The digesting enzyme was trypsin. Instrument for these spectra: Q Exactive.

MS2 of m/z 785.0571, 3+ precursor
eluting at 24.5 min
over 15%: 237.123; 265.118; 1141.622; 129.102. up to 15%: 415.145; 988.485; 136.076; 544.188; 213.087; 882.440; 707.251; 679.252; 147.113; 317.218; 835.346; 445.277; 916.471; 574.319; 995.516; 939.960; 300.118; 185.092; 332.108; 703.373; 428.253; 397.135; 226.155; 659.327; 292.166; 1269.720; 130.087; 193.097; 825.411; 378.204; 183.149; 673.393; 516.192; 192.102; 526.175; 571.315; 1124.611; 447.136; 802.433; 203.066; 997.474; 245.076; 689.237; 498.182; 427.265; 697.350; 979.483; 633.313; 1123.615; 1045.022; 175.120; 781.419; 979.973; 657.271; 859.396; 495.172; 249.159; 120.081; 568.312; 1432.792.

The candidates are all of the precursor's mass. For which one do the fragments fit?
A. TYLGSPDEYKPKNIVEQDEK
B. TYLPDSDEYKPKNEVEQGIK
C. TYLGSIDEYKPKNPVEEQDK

Choice B (TYLPDSDEYKPKNEVEQGIK).

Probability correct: 0.99
Peak assignments: 147.113: y1 +K; 317.218: y3 +GI; 445.277: y4 +Q; 574.319: y5 +E; 673.393: y6 +V; 802.433: y7 +E; 916.471: y8 +N; 1141.622: y10 +PK; 571.315: y10++; 1269.720: y11 +K; 1432.792: y12 +Y; 781.419: y13++ +E; 882.440: y15++ +SD; 939.960: y16++ +D; 988.485: y17++ +P; 659.327: y17+++; 1045.022: y18++ +L; 265.118: b2 +TY; 378.204: b3 +L; 129.102: y1-H2O; 130.087: y1-NH3; 427.265: y4-H2O; 428.253: y4-NH3; 1123.615: y10-H2O; 1124.611: y10-NH3; 979.483: y17-H2O++; 979.973: y17-NH3++; 237.123: a2; 185.092: PD-CO internal; 203.066: DS internal; 213.087: PD internal; 226.155: KP internal; 245.076: DE internal; 292.166: YK internal; 300.118: PDS internal; 332.108: SDE internal; 415.145: PDSD internal; 447.136: DSDE internal; 495.172: SDEY internal; 544.188: PDSDE internal; 568.312: PKNEV internal; 697.350: PKNEVE internal; 707.251: PDSDEY internal; 136.076: imm Y